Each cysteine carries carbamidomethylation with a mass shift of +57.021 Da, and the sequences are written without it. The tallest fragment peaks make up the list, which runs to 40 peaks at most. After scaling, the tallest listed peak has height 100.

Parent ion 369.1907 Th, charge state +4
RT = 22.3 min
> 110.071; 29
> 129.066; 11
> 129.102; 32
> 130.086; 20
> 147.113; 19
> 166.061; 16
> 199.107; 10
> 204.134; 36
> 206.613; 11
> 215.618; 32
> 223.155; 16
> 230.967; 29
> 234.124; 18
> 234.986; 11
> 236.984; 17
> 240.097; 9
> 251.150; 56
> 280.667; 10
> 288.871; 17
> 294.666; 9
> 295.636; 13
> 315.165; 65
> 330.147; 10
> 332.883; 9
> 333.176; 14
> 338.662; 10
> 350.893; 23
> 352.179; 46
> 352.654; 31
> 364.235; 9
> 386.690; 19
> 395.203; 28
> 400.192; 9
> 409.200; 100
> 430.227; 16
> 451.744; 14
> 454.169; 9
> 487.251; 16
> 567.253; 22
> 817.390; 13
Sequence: LHISHDNIGGPEGK
Posterior probability: 99%
Monoisotopic mass: 1472.7372 Da
Intensity explained: 63%
Bonds covered: 10 of 13
Fragment annotation:
- Imm-H, 110.071
- y1-H2O, 129.102
- y1-NH3, 130.086
- y1, 147.113
- y2, 204.134
- y4-H2O++, 206.613
- y4++, 215.618
- a2, 223.155
- b2, 251.150
- b5++, 294.666
- y3-H2O, 315.165
- y3, 333.176
- b6++, 352.179
- b3, 364.235
- b7-H2O++, 400.192
- b7++, 409.200
- y4, 430.227
- int SHDN, 454.169
- y5, 487.251
- b7, 817.390

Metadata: Sample details: run type: standard. Fragmentation was carried out by HCD. Source: synthetic peptides.